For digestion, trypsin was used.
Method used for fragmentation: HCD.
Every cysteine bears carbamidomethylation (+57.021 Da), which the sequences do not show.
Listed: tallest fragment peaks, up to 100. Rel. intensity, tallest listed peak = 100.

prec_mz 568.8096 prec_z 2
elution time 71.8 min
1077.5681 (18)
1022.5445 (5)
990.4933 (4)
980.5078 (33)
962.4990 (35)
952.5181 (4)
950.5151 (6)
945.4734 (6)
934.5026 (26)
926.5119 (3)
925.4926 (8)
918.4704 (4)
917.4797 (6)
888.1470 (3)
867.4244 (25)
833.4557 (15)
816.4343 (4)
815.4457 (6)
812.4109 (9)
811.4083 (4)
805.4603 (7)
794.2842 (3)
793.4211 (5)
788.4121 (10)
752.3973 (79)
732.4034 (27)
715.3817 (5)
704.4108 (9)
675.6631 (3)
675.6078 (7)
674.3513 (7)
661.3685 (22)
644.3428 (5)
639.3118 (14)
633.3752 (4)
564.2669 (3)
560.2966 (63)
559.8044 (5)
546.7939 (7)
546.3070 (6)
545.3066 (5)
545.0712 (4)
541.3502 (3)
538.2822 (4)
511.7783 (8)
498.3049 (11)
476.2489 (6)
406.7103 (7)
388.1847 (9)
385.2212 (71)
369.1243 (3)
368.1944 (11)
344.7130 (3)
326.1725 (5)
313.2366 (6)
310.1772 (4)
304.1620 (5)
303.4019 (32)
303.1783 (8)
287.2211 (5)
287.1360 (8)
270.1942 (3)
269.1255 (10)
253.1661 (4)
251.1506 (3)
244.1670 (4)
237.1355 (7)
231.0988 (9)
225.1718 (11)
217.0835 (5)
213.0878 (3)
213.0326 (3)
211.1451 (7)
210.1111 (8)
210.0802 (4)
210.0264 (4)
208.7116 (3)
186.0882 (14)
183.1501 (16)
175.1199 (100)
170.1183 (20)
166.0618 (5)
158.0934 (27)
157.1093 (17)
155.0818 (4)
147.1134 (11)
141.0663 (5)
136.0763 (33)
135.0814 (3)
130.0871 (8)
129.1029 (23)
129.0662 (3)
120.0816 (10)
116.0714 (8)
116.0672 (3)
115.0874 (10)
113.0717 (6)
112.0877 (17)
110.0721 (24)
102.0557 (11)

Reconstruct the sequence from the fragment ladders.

The precursor sits at m/z 568.8096 with charge 2+, so the neutral mass is 1135.605 Da.

Starting from water plus a proton (19.018), the y series reads from the C-terminus:
y1 175.1199: +156.1021 = R
y2 304.1620: +129.0421 = E
y4 476.2489: +172.0869 = tentatively A + T, order unknown
y5 639.3118: +163.0629 = Y
y6 752.3973: +113.0855 = L/I
y7 867.4244: +115.0271 = D
y8 980.5078: +113.0834 = L/I
Remaining mass between the last y ion and MH+: 156.10 = R

The b-ion series, read from the N-terminus, with a start of 1.007 (one proton):
b2 270.1942: +269.1869 = tentatively L/I + R, order unknown
b3 385.2212: +115.0270 = D
b4 498.3049: +113.0837 = L/I
b5 661.3685: +163.0636 = Y
b6 732.4034: +71.0349 = A
b7 833.4557: +101.0523 = T
b8 962.4990: +129.0433 = E
Remainder from the last b ion to MH+ minus water: 156.10 = R

Match = RLDLYATER, mass (calc.) = 1135.599 Da. The steps do not tell L from I, so the letters chosen there are not shown by the ladders.

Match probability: 0.99
Assigned peaks: 175.1199 [y1+], 752.3973 [y6+], 385.2212 [b3+], 560.2966 [p-NH3++], 962.4990 [b8+], 980.5078 [y8+], 136.0763 [imm. Y], 732.4034 [b6+], 158.0934 [y1-NH3+], 934.5026 [a8+], 867.4244 [y7+], 661.3685 [b5+], 112.0877 [imm. R-NH3], 157.1093 [y1-H2O+], 833.4557 [b7+], 639.3118 [y5+], 368.1944 [b3-NH3+], 498.3049 [b4+], 102.0557 [imm. E], 388.1847 [y3-NH3+], 704.4108 [a6+], 231.0988 [internal TE], 287.1360 [y2-NH3+], 805.4603 [a7+], 945.4734 [b8-NH3+], 476.2489 [y4+], 815.4457 [b7-H2O+], 644.3428 [b5-NH3+], 559.8044 [p-H2O++], 715.3817 [b6-NH3+], 304.1620 [y2+], 633.3752 [a5+], 816.4343 [b7-NH3+], 253.1661 [b2-NH3+], 213.0878 [internal TE-H2O], 270.1942 [b2+]